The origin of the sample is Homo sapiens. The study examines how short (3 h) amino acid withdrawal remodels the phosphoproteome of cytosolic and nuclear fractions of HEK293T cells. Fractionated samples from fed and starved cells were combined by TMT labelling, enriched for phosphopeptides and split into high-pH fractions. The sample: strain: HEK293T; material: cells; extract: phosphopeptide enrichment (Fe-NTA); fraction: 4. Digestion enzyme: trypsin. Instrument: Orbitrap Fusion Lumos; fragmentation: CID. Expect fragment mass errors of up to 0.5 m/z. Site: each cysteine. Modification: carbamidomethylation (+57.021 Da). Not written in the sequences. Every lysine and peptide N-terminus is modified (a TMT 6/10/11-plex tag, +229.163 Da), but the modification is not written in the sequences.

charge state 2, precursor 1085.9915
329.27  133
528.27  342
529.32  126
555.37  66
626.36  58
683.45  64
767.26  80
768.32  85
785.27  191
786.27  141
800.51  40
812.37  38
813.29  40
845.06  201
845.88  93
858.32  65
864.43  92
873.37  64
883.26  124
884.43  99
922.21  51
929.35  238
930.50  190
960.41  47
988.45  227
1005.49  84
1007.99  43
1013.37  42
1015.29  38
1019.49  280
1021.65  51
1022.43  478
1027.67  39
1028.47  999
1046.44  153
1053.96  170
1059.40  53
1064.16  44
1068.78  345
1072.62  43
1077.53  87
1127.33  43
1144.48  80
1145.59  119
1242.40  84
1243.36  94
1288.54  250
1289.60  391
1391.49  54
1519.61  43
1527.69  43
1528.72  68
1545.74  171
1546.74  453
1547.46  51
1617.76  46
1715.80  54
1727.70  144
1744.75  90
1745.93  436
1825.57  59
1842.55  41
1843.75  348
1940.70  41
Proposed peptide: VPEASSEPFDTSS[Phospho]PQAGR - fair, 75%; or VPEASSEPFDTS[Phospho]SPQAGR - speculative, 15%; or VPEASSEPFDT[Phospho]SSPQAGR - speculative, 5%
Same sequence; the site is what is uncertain.
Protein's organism: Homo sapiens
Observed mass: 2169.968 Da
Fragment ions (best match): b1 = 329.27, y5 = 528.27, y5 13C = 529.32, b3 = 555.37, b4 = 626.36, y8-98 = 785.27, b6 = 800.51, y16-18^2 = 864.43, y8 = 883.26, y17^2 = 922.21, b7 = 929.35, y10-18 = 1127.33, y11-98 = 1144.48, y10 = 1145.59, y11 = 1242.40, b10 = 1288.54, y14-18 = 1527.69, y14-17 = 1528.72, b13-98 or y14 = 1545.74, y16-18 = 1727.70, y17-98 = 1744.75, y16 = 1745.93